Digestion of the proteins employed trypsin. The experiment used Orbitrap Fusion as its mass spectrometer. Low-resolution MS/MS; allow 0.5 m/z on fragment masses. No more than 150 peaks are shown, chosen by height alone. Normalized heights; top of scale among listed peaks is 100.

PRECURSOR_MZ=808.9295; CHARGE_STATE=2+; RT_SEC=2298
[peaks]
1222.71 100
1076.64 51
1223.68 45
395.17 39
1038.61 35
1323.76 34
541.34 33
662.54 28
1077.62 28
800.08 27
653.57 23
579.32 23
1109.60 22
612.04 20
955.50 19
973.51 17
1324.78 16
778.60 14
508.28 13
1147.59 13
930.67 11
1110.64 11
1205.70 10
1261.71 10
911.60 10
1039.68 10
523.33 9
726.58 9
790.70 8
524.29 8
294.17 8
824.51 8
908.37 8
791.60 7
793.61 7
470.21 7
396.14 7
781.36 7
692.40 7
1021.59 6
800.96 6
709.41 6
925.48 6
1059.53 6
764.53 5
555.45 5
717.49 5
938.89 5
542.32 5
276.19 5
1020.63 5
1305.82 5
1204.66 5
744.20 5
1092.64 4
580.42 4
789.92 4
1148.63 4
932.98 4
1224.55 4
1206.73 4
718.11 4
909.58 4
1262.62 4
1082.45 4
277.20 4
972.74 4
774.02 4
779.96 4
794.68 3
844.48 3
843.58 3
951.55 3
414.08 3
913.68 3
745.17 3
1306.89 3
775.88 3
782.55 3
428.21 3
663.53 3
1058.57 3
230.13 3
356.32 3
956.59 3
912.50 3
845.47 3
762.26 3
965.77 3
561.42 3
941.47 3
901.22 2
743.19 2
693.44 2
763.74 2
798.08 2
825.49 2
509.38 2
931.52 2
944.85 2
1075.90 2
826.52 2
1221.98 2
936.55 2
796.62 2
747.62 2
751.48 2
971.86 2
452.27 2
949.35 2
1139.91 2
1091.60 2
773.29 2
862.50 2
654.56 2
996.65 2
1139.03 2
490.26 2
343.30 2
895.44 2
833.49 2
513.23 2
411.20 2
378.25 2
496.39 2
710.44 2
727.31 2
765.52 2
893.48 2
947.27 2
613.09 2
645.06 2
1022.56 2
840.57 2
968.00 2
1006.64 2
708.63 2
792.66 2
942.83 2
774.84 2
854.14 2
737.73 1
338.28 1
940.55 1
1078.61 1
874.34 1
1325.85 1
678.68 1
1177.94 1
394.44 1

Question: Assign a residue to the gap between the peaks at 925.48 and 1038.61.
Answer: Spacing 113.13 -> leucine or isoleucine (L/I), residue mass 113.08.

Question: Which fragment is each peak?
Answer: 1222.71 is b12+, 1076.64 is y10+, 1223.68 is b12+ M+1, 395.17 is y3+, 1038.61 is b10+, 1323.76 is b13+, 541.34 is b5+, 1077.62 is y10+ M+1, 800.08 is p-H2O++, 579.32 is y5+, 1109.60 is b11+, 1324.78 is b13+ M+1, 508.28 is y4+, 1147.59 is y11+, 1110.64 is b11+ M+1, 1205.70 is b12-NH3+, 1261.71 is y12+, 1039.68 is b10+ M+1, 523.33 is b5-H2O+, 294.17 is y2+, 824.51 is b8+, 470.21 is b4+, 396.14 is y3+ M+1, 1021.59 is b10-NH3+, 709.41 is b7+, 925.48 is b9+, 1059.53 is y10-NH3+, 542.32 is b5+ M+1, 276.19 is y2-H2O+, 1020.63 is b10-H2O+, 1305.82 is b13-H2O+, 1204.66 is b12-H2O+, 1092.64 is b11-NH3+, 580.42 is y5+ M+1, 1148.63 is y11+ M+1, 1206.73 is b12-NH3+ M+1, 1262.62 is y12+ M+1, 1306.89 is b13-H2O+ M+1, 1058.57 is y10-H2O+, 356.32 is b3+, 561.42 is y5-H2O+, 825.49 is b8+ M+1, 509.38 is y4+ M+1, 710.44 is b7+ M+1, 1022.56 is b10-NH3+ M+1

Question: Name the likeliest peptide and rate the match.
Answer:
#1 ELLNAPADTIALTQF [0.99]

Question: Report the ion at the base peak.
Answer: The ion b12+ gives the peak at m/z 1222.71; it corresponds to the first 12 residues (ELLNAPADTIAL), charge 1+.

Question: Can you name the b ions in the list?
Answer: b3, b4, b5, b7, b8, b9, b10, b11, b12 and b13.

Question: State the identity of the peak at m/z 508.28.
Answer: Assignment for m/z 508.28: y4+, i.e. the last 4 residues (LTQF), charge 1+.